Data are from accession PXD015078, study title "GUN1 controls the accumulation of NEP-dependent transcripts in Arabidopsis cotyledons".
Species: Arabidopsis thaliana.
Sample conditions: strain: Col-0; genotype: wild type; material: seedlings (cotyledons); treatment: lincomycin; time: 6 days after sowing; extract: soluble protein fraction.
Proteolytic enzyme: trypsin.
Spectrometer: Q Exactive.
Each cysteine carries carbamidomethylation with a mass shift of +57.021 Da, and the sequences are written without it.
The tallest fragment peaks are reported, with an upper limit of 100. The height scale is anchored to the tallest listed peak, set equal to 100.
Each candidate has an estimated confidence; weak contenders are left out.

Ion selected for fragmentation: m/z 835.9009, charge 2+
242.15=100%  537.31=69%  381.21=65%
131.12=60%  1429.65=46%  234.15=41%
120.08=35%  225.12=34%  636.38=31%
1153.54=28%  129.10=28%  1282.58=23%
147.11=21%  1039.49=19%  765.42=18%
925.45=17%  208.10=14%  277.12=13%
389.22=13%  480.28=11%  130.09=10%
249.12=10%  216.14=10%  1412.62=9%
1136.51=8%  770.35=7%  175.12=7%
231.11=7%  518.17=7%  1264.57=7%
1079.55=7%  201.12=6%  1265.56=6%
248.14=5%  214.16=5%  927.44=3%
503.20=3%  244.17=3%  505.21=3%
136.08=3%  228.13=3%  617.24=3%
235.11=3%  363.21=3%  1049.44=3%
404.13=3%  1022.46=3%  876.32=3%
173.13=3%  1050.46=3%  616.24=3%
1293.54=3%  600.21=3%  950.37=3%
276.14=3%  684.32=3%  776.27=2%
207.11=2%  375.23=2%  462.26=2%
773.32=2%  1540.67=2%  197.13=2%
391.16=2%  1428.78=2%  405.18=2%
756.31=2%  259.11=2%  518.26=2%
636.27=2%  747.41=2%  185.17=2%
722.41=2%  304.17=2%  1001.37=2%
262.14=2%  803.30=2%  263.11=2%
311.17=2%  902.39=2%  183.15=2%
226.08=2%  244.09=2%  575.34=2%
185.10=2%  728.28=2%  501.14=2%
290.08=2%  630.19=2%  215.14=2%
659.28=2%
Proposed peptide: LQFENNCEVGVFSK (prob. 99%)
Calculated monoisotopic mass: 1669.7770 Da | Precursor error: +6.1 ppm | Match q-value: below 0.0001 | Source protein: Eukaryotic translation initiation factor 6-2 (EIF6-2, Q9M060) | Location: 5-18 | Order taken from the database: L1-Q2
Peak identities: b2+ (242.15) | y5+ (537.31) | y3+ (381.21) | y12+ (1429.65) | y2+ (234.15) | immonium F (120.08) | b2-NH3+ (225.12) | y6+ (636.38) | y10+ (1153.54) | y1-H2O+ (129.10) | y11+ (1282.58) | y1+ (147.11) | y9+ (1039.49) | y7+ (765.42) | y8+ (925.45) | int FE (277.12) | b3+ (389.22) | y4+ (480.28) | y1-NH3+ (130.09) | int FE-CO (249.12) | y2-H2O+ (216.14) | y12-NH3+ (1412.62) | y10-NH3+ (1136.51) | y13-H2O++ (770.35) | int ENNC (518.17) | y11-H2O+ (1264.57) | y11-NH3+ (1265.56) | int QF-CO (248.14) | a2+ (214.16) | int NCEV (503.20) | int FENN (505.21) | int FS (235.11) | y3-H2O+ (363.21) | int NCE (404.13) | y9-NH3+ (1022.46) | int QF (276.14) | int FS-CO (207.11) | y13-NH3+ (1540.67) | int FEN (391.16) | int QFE (405.18) | int FE-H2O (259.11) | y7-H2O+ (747.41) | int GVF (304.17) | int EN-H2O (226.08) | int EN (244.09) | int CE (290.08)